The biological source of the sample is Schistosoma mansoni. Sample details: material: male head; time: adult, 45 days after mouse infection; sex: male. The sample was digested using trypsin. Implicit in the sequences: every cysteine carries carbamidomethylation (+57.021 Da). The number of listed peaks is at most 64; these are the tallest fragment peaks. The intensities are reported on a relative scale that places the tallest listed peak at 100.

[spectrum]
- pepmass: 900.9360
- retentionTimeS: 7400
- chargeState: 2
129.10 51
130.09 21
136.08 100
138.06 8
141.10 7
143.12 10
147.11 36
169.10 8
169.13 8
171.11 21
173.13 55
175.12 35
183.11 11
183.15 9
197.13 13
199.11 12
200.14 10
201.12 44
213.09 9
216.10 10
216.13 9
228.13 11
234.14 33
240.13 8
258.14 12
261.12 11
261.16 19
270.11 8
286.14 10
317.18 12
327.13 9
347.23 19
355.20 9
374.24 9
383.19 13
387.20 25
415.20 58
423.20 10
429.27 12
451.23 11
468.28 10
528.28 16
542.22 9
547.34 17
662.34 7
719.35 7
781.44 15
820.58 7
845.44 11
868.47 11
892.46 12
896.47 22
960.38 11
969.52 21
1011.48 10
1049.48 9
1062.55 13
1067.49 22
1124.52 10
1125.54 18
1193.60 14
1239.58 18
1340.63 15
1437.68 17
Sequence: SIYPTNNDDSFSLLSK [very high, 99%]
Modified residues: none
Calculated monoisotopic mass: 1799.8578 Da
Precursor mass error: -0.2 ppm
Matched intensity: 51%
Bonds covered: 11 of 15
Organism: Schistosoma mansoni
Precursor neutral mass: 1799.857 Da
Order not fixed by the main ion series: S1-I2, N7-D8, S10-F11, S12-L13
Fragment matches: y1-H2O+ 129.10, y1-NH3+ 130.09, imm(Y) 136.08, y1+ 147.11, internal-PT-CO 171.11, a2+ 173.13, b2-H2O+ 183.11, internal-PT 199.11, b2+ 201.12, internal-TN 216.10, y2-H2O+ 216.13, y2+ 234.14, internal-YP 261.12, y3+ 347.23, internal-PTNND 542.22, y5+ 547.34, y13++ 719.35, y7+ 781.44, y8+ 896.47, y10+ 1125.54, y11+ 1239.58, y12+ 1340.63, y13+ 1437.68